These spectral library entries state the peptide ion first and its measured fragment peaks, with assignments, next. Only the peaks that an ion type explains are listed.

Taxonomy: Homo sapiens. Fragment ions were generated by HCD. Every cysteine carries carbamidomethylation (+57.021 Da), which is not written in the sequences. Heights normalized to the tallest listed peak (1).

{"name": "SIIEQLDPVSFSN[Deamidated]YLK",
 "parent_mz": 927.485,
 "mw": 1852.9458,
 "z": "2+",
 "msms": [[1055.5441, 1.00, "y9"], [1170.5762, 0.47, "y10"], [201.1240, 0.40, "b2"], [371.1945, 0.29, "internal IEQ"], [173.1288, 0.26, "a2"], [1283.6550, 0.26, "y11"], [859.4225, 0.25, "y7"], [136.0759, 0.25, "Imm-Y"], [314.2077, 0.22, "b3"], [772.3814, 0.22, "y6"], [625.3215, 0.18, "y5"], [538.2893, 0.17, "y4"], [243.1346, 0.16, "internal IE"], [423.2583, 0.09, "y3"], [443.2506, 0.09, "b4"], [215.1390, 0.09, "internal IE-CO"], [633.2911, 0.08, "internal PVSFSN[Deamidated]"], [240.0979, 0.08, "internal EQ-H2O"], [357.1763, 0.06, "internal QLD"], [258.1082, 0.06, "internal EQ"], [958.4874, 0.06, "y8"], [553.2976, 0.06, "b5-H2O"], [147.1129, 0.05, "y1"], [296.1978, 0.05, "b3-H2O"], [571.3107, 0.04, "b5"], [120.0819, 0.04, "Imm-F"], [260.1969, 0.04, "y2"], [129.1030, 0.03, "y1-H2O"]]}
Confidence in the match: 99%

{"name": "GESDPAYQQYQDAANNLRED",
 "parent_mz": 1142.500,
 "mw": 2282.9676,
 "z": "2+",
 "msms": [[1308.5999, 1.00, "y11"], [948.4394, 0.98, "y16^2"], [902.4460, 0.77, "y8"], [831.4015, 0.70, "y7"], [720.2900, 0.70, "b7"], [419.1964, 0.63, "y3"], [1017.4724, 0.60, "y9"], [1145.5345, 0.58, "y10"], [1436.6667, 0.54, "y12"], [760.3654, 0.51, "y6"], [848.3480, 0.42, "b8"], [1564.7332, 0.41, "y13"], [557.2271, 0.39, "b6"], [646.3144, 0.36, "y5"], [939.9166, 0.30, "y16-NH3^2"], [1547.6665, 0.29, "y13-NH3"], [169.0982, 0.19, "internal PA"], [460.2209, 0.17, "internal PAYQ"], [1727.7625, 0.17, "y14"], [532.2808, 0.15, "y4"], [588.2835, 0.14, "internal PAYQQ"], [1139.4904, 0.13, "b10"], [976.3990, 0.13, "b9"], [389.1324, 0.12, "b4"], [539.2164, 0.11, "b6-H2O"], [332.1653, 0.09, "internal PAY"], [187.0723, 0.09, "b2"], [159.0769, 0.06, "a2"]]}
Confidence in the match: 99%

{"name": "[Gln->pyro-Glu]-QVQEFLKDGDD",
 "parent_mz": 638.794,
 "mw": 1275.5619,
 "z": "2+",
 "msms": [[549.2196, 1.00, "y5"], [339.1689, 0.98, "b3"], [468.2128, 0.77, "b4"], [258.1105, 0.59, "internal QE"], [662.3042, 0.57, "y6"], [183.1144, 0.36, "a2"], [809.3741, 0.35, "y7"], [524.7374, 0.24, "y9-H2O^2"], [211.1095, 0.22, "b2"], [938.4183, 0.18, "y8"], [416.1800, 0.16, "internal KDGD"], [134.0460, 0.16, "y1"], [120.0819, 0.14, "Imm-F"], [242.1884, 0.14, "internal LK"], [839.4320, 0.12, "b7-NH3"], [531.2100, 0.12, "y5-H2O"], [615.2809, 0.11, "b5"], [920.4066, 0.11, "y8-H2O"], [288.0854, 0.11, "y3-H2O"], [249.0739, 0.10, "y2"], [240.0992, 0.10, "internal QE-H2O"], [644.2934, 0.08, "y6-H2O"], [311.1752, 0.07, "a3"], [421.1220, 0.07, "y4"], [277.1210, 0.07, "internal EF"], [405.1793, 0.07, "internal QEF"], [228.1360, 0.06, "internal VQ"], [1143.5365, 0.06, "b10"], [173.0572, 0.06, "internal DG"], [504.2873, 0.06, "internal FLKD"], [357.2164, 0.05, "internal LKD"], [451.1882, 0.05, "b4-NH3"], [791.3633, 0.05, "y7-H2O"], [440.2172, 0.04, "a4"], [1049.4539, 0.04, "y9-NH3"], [244.1317, 0.04, "internal KD"], [249.1252, 0.04, "internal EF-CO"], [389.2571, 0.03, "internal FLK"]]}
Confidence in the match: 99%

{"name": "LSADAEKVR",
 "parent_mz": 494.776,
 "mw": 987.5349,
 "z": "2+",
 "msms": [[438.2347, 1.00, "y8^2"], [788.4277, 0.81, "y7"], [875.4634, 0.69, "y8"], [717.3911, 0.63, "y6"], [394.7187, 0.53, "y7^2"], [602.3639, 0.49, "y5"], [173.1294, 0.32, "a2"], [402.2837, 0.25, "y3"], [201.1243, 0.24, "b2"], [359.1990, 0.22, "y6^2"], [531.3251, 0.18, "y4"], [183.1138, 0.18, "b2-H2O"], [175.1200, 0.18, "y1"], [301.6859, 0.14, "y5^2"], [254.1509, 0.13, "b3-H2O"], [274.1877, 0.11, "y2"], [485.7730, 0.10, "prec-H2O^2"], [274.1038, 0.10, "internal SAD"], [187.0721, 0.06, "internal AD"], [159.0768, 0.05, "internal SA"], [429.2274, 0.05, "y8-H2O^2"], [857.4484, 0.05, "y8-H2O"], [131.0822, 0.04, "internal SA-CO"], [387.1919, 0.04, "b4"], [141.0668, 0.02, "internal SA-H2O"], [158.0932, 0.02, "y1-NH3"]]}
Confidence in the match: 99%

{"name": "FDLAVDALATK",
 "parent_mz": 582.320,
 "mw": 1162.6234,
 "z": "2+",
 "msms": [[717.4121, 1.00, "y7"], [788.4495, 0.97, "y8"], [120.0806, 0.86, "Imm-F"], [263.1017, 0.78, "b2"], [618.3442, 0.54, "y6"], [235.1068, 0.49, "a2"], [901.5335, 0.48, "y9"], [376.1862, 0.31, "b3"], [503.3182, 0.30, "y5"], [1016.5630, 0.25, "y10"], [319.1967, 0.21, "y3"], [300.1546, 0.19, "internal DLA"], [185.1278, 0.18, "internal LA"], [157.1330, 0.16, "internal LA-CO"], [248.1603, 0.16, "y2"], [432.2823, 0.13, "y4"], [371.1927, 0.12, "internal DALA"], [129.1017, 0.11, "y1-H2O"], [399.2225, 0.11, "internal DLAV"], [201.1223, 0.09, "internal DL-CO"], [447.2209, 0.09, "b4"], [147.1120, 0.08, "y1"], [286.1379, 0.07, "internal AVD"], [229.1170, 0.07, "internal DL"], [699.4032, 0.07, "y7-H2O"], [357.1753, 0.06, "internal AVDA"], [770.4434, 0.04, "y8-H2O"]]}
Confidence in the match: 99%